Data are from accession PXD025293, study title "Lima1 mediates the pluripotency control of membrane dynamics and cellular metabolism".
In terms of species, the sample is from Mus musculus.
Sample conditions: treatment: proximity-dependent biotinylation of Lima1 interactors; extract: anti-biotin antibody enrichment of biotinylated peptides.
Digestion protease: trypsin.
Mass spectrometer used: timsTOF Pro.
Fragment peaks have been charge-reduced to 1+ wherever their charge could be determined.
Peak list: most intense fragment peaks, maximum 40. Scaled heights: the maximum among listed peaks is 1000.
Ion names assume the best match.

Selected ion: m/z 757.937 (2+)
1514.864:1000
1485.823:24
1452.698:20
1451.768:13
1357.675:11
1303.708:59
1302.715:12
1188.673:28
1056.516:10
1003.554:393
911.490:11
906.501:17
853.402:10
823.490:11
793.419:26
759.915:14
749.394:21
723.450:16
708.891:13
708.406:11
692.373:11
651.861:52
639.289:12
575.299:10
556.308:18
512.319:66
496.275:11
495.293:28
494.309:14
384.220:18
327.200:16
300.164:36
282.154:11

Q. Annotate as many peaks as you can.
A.
m/z 1514.864: precursor
m/z 1003.554: y8
m/z 512.319: b5
m/z 651.861: y11^2+
m/z 300.164: internal NGK
m/z 495.293: b5-NH3
m/z 1188.673: y10
m/z 793.419: y6
m/z 384.220: b4
m/z 906.501: y7
m/z 327.200: b3
m/z 494.309: b5-H2O
m/z 1302.715: y11
m/z 692.373: y5
m/z 708.406: y12^2+

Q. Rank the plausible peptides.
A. VINGKPITIFQER
Assignment confidence: 0.99
Other contenders: none in contention

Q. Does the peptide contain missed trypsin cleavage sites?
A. Missed sites: 0.

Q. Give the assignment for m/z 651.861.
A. Assignment for m/z 651.861: y11^2+, i.e. the last 11 residues (NGKPITIFQER), charge 2+.

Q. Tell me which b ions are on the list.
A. b3, b4 and b5.

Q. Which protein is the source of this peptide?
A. Glyceraldehyde-3-phosphate dehydrogenase (Gapdh, P16858), residues 66 to 78 (other genes whose proteins hold it: 2).